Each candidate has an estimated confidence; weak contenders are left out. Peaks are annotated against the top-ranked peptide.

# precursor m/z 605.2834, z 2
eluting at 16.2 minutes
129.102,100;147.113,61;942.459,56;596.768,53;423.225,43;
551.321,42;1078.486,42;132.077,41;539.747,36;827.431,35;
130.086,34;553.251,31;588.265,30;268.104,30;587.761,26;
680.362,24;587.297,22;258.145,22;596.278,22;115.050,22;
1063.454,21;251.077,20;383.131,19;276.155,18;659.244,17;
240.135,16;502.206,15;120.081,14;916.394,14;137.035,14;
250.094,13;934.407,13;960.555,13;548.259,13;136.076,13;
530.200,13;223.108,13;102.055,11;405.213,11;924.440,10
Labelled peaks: 102.055 is imm(E), 120.081 is imm(F), 129.102 is y1-H2O, 130.086 is y1-NH3, 147.113 is y1, 250.094 is b2-H2O, 251.077 is b2-NH3, 258.145 is y2-H2O, 268.104 is b2, 276.155 is y2, 383.131 is b3, 405.213 is y3-H2O, 423.225 is y3, 502.206 is a4, 530.200 is b4, 539.747 is y8-NH3(2+), 548.259 is y8(2+), 551.321 is y4, 596.278 is p-H2O(2+), 596.768 is p-NH3(2+), 659.244 is b5, 680.362 is y5, 827.431 is y6, 916.394 is b7-H2O, 924.440 is y7-H2O, 934.407 is b7, 942.459 is y7, 1063.454 is b8, 1078.486 is y8-NH3
Sequence: NH[Oxidation]DFEKFEK
Est. probability: 90%
Modifications: oxidation on H2 | Formula: C54H76N14O18 | Calculated mass: 1208.5462 Da | Matched intensity: 77% | Backbone bonds with an ion: 8 of 8 | Taxon: Methanococcus maripaludis | Order not fixed by the main ion series: none

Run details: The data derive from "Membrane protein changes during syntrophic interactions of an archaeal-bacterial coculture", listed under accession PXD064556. Organisms in this study: Nitratidesulfovibrio vulgaris str. Hildenborough and Methanococcus maripaludis S2. Recorded for this sample: treatment: monoculture; material: whole cells; medium: CCMA medium, anaerobic, 37 °C; time: stationary phase. Cleaved with trypsin. The instrument was Orbitrap Exploris 480, and the fragmentation method was HCD.